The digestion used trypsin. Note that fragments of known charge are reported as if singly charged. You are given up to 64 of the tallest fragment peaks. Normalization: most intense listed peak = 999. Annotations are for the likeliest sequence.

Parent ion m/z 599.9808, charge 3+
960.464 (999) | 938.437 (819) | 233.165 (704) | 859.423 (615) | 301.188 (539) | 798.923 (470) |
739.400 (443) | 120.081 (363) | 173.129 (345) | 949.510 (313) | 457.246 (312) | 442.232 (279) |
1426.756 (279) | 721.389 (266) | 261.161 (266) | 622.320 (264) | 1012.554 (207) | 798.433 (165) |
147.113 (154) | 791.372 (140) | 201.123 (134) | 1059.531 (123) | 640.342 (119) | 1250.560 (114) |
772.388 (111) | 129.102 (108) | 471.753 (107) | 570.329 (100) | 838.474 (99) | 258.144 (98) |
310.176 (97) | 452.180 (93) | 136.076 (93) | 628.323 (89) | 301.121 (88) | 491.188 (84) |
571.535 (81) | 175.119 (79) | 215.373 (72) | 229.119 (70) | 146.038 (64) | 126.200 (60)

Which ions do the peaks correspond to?
mz,ion
147.113,y1 +K
310.176,y2 +Y
457.246,y3 +F
570.329,y4 +I
772.388,y6 +DS
859.423,y7 +S
960.464,y8 +T
1059.531,y9 +V
442.232,b5
739.400,b8 +PTV
838.474,b9 +V
129.102,y1-H2O
622.320,b7-H2O
721.389,b8-H2O
173.129,internal-TV-CO
201.123,internal-TV
233.165,internal-IF-CO
261.161,internal-IF
120.081,F immonium
136.076,Y immonium

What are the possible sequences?
APTATPTVVTSDSIFYK, 99%

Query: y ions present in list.
y1, y2, y3, y4, y6, y7, y8 and y9.

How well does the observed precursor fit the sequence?
Calc. m/z 599.9805, error +0.5 ppm.